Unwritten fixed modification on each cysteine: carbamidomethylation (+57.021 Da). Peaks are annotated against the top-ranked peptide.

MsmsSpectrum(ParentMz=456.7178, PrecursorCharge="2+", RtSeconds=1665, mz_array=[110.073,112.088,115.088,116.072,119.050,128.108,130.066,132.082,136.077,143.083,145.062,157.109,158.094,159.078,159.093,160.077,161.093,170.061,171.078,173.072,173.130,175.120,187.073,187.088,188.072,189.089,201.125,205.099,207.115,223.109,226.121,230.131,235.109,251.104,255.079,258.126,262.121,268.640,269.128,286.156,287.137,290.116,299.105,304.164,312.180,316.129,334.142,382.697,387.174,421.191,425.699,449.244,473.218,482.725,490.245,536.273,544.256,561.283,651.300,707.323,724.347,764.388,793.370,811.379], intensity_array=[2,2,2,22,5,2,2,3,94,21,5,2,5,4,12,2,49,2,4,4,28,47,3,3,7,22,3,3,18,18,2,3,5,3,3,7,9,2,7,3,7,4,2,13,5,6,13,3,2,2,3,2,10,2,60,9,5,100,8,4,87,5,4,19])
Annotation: 112.088 = immonium R-NH3 | 136.077 = immonium Y | 157.109 = y1-H2O | 158.094 = y1-NH3 | 159.093 = immonium W | 161.093 = a2 | 171.078 = b2-H2O | 175.120 = y1 | 189.089 = b2 | 207.115 = int. YA-CO | 223.109 = int. SY-CO | 230.131 = int. AW-CO | 235.109 = int. YA | 251.104 = int. SY | 258.126 = int. AW | 286.156 = y2-H2O | 287.137 = y2-NH3 | 304.164 = y2 | 316.129 = int. WE | 334.142 = b3-H2O | 421.191 = int. YAW | 473.218 = y3-NH3 | 490.245 = y3 | 544.256 = y4-NH3 | 561.283 = y4 | 707.323 = y5-NH3 | 724.347 = y5 | 793.370 = y6-H2O | 811.379 = y6
Peptide call: TSYAWER, 99%
Mods: none
Chemical formula: C41H57N11O13
Calculated mass: 911.4137 Da
Precursor mass error: +8.0 ppm
Share of listed intensity explained: 77%
Backbone bonds with an ion: 6 of 6
Observed mass: 911.421 Da

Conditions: Sample organism: Homo sapiens. Fragmentation by HCD.